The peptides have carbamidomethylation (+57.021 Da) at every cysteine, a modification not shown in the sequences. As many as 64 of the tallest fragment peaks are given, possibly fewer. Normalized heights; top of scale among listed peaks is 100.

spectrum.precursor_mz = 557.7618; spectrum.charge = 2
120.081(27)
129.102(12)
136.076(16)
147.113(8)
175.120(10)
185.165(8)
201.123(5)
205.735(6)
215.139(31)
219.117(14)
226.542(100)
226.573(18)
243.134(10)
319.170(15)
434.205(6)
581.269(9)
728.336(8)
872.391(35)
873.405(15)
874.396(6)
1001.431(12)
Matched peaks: imm. F = 120.081; y1 = 175.120; a2 = 215.139; b2 = 243.134; y3 = 319.170; y4 = 434.205; y5 = 581.269; y6 = 728.336; y8 = 872.391; y9 = 1001.431
Peptide candidates:
1. LEGSFFDSGR, probability 99%
PTMs: none
Precursor mass error: -0.0 ppm
Matched intensity: 44%
Bond coverage: 7 of 9
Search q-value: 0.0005
Protein: Uncharacterized protein (FOMPIDRAFT_1023367, S8EDJ6)
Neutral mass: 1113.509 Da
Stretches of unproven order: G3-S4, S8-G9

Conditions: The sample was sourced from Fomitopsis pinicola. The peptides result from digestion with trypsin. The experiment used Orbitrap Exploris 480 as its mass spectrometer.